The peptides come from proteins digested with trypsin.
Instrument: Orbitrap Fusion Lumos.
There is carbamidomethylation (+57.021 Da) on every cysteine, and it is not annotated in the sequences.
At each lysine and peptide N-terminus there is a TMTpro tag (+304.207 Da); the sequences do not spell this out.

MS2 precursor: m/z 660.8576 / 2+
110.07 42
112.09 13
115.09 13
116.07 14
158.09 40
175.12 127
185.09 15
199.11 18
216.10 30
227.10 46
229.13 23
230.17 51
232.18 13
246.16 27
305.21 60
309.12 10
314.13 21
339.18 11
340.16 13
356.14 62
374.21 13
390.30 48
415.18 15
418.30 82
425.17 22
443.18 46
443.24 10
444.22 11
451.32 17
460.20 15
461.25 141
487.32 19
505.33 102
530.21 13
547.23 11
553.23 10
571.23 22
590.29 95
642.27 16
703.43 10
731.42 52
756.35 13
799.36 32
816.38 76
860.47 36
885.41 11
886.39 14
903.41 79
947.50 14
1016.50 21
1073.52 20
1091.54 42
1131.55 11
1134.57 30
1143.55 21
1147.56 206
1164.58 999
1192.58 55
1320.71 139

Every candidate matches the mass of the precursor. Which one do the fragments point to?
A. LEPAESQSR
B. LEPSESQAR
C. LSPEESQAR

Chosen: C (LSPEESQAR).

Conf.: 99%
Assignments: R-NH3 immonium at 112.09 | y1-NH3 at 158.09 | y1 at 175.12 | y2-NH3 at 229.13 | y2 at 246.16 | whole tag at 305.21 | int. SPE at 314.13 | int. PEE at 356.14 | y3 at 374.21 | a1 at 390.30 | b1 at 418.30 | int. SPEE at 443.18 | y4-H2O at 443.24 | y4-NH3 at 444.22 | y4 at 461.25 | b2-H2O at 487.32 | b2 at 505.33 | int. PEESQ at 571.23 | y5 at 590.29 | int. PEESQA at 642.27 | a4 at 703.43 | b4 at 731.42 | y7-NH3 at 799.36 | y7 at 816.38 | b5 at 860.47 | y8-H2O at 885.41 | y8-NH3 at 886.39 | y8 at 903.41 | b6 at 947.50 | precursor at 1320.71